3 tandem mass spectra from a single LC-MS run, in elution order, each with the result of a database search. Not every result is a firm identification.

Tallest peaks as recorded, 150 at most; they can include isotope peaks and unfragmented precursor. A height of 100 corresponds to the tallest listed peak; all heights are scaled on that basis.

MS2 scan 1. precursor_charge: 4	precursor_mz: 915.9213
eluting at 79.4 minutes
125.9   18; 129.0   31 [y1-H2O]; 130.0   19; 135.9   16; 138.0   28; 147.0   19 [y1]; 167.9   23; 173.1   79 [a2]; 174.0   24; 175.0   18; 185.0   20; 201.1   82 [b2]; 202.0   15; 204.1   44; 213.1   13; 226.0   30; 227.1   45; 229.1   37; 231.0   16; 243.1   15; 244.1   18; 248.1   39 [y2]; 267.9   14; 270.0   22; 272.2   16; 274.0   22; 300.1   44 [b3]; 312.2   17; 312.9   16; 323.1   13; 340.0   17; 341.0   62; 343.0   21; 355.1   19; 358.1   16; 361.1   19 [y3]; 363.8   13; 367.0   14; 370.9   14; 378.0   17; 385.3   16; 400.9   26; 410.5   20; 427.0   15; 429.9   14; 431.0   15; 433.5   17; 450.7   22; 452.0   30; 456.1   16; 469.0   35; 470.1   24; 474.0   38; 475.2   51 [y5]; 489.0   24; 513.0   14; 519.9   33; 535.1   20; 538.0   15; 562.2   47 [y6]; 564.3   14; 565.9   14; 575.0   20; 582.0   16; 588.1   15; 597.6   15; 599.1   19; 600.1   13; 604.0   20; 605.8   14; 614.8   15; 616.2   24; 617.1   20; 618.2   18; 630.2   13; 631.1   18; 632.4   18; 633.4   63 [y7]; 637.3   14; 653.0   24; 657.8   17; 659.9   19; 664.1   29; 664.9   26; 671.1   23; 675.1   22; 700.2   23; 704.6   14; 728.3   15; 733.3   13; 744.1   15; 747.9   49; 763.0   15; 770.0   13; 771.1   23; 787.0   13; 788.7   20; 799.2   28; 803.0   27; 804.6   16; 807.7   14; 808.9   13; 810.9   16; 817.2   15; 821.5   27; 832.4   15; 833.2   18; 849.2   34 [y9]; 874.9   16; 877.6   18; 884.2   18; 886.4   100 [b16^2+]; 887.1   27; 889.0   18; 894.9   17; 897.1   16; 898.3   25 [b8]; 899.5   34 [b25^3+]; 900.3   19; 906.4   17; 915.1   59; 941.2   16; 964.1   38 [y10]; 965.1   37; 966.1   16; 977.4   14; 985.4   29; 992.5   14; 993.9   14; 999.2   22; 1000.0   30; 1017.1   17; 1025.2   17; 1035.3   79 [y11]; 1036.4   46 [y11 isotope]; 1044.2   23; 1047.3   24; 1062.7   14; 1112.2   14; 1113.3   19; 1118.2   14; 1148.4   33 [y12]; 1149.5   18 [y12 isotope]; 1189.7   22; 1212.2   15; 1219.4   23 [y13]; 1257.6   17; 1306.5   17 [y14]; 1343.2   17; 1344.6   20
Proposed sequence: SLVEPKEDEKGDDVDDPENQNSALADTDASGGLTK with an M+1 precursor (toss-up, 40%); or SLVEPKEDEKGDDVDDPENQN[Deamidated]SALADTDASGGLTK (long shot, 20%); or SLVEPKEDEKGDDVDDPEN[Deamidated]QNSALADTDASGGLTK (long shot, 20%); or SLVEPKEDEKGDDVDDPENQ[Deamidated]NSALADTDASGGLTK (long shot, 5%)
Observed mass: 3659.656 Da (M+1 peak)

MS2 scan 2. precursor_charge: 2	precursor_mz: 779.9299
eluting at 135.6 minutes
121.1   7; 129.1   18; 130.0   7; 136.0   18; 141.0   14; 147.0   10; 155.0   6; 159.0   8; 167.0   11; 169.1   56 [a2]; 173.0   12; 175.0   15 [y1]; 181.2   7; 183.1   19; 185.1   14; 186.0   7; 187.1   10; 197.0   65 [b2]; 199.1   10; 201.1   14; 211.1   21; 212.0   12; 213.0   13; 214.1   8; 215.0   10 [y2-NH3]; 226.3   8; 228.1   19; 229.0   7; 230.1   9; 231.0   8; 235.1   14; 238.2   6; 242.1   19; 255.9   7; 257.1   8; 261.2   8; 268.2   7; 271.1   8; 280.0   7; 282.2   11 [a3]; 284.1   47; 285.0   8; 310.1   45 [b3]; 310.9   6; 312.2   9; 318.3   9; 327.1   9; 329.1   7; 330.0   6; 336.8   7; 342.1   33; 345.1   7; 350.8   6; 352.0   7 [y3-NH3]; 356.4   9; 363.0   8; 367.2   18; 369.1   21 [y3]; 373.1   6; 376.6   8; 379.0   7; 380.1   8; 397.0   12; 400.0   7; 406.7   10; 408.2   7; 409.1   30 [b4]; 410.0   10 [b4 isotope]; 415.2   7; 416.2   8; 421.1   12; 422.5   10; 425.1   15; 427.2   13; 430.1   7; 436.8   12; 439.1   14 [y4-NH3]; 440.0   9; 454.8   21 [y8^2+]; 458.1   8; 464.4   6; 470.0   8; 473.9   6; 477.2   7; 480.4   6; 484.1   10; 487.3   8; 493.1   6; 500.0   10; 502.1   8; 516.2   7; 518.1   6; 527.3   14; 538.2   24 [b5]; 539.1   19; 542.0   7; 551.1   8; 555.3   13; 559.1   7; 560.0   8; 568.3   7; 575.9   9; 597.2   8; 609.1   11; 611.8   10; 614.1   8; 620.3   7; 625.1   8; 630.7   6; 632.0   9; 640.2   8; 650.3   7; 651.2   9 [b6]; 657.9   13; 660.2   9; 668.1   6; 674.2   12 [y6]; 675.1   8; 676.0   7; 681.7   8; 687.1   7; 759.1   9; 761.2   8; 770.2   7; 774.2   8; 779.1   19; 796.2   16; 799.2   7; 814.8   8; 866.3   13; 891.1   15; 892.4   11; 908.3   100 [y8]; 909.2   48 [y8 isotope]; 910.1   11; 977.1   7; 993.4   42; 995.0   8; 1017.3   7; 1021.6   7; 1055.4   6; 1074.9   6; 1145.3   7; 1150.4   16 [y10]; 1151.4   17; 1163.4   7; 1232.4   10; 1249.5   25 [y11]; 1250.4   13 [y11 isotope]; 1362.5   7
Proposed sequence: PVIVEIPHFASHGR (near certain, 99%)
Calculated mass: 1557.8416 Da | Explained intensity: 29% | Protein: Ankyrin-1 (ANK1, P16157) | Protein positions: 988-1001 | Observed mass: 1557.845 Da | Cleavage: one end was not made by the enzyme

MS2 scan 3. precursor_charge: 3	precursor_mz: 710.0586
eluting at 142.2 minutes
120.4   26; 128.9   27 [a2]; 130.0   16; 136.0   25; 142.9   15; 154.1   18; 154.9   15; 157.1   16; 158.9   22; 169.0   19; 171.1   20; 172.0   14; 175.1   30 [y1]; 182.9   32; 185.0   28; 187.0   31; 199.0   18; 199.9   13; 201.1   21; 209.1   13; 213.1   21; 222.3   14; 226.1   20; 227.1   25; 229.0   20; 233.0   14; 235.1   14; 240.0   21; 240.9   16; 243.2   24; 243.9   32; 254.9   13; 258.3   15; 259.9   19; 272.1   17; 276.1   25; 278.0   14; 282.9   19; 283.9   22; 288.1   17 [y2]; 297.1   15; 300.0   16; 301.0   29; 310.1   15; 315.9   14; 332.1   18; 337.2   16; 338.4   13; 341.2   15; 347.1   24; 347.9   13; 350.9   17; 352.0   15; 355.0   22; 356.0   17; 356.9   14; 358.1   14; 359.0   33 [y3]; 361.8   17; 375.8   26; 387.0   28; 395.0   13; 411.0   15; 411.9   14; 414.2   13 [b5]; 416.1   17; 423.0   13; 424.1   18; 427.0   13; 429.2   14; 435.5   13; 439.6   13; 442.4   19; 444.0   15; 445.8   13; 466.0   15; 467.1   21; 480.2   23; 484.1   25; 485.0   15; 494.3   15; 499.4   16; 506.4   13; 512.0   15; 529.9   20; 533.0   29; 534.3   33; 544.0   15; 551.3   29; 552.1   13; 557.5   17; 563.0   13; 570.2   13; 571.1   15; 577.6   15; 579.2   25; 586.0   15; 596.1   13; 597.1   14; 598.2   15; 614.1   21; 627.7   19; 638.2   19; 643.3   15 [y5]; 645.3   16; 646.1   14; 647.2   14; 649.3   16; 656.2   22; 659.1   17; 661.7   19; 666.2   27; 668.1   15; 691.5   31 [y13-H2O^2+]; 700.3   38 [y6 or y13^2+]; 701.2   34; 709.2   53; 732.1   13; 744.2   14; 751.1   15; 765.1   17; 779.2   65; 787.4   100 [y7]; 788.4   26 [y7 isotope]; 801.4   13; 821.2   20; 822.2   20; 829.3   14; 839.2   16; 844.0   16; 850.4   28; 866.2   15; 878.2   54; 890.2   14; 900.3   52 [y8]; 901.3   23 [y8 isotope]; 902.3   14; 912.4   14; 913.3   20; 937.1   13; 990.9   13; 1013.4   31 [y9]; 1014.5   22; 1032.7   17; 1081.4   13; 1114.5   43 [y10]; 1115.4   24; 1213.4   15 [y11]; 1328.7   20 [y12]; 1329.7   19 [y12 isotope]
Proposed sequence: VGLSGMAIADVTLLSGFHALR (very likely, 90%)
Calculated mass: 2127.1510 Da | Explained intensity: 17% | Observed mass: 2127.154 Da

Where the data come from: The biological source of the sample is Homo sapiens. Adipose tissue lysate (80 µg) separated on 10% SDS-PAGE, lane cut into eight slices, in-gel trypsin digestion, C18 ZipTip desalting; label-free LC-MS/MS on Orbitrap Fusion Lumos. Sample details: run type: fraction series; material: subcutaneous adipose tissue; fraction: gel slice 1. Enzymatic digestion was performed using trypsin. MS/MS acquired on Orbitrap Fusion Lumos. Fragment tolerance: 0.5 m/z.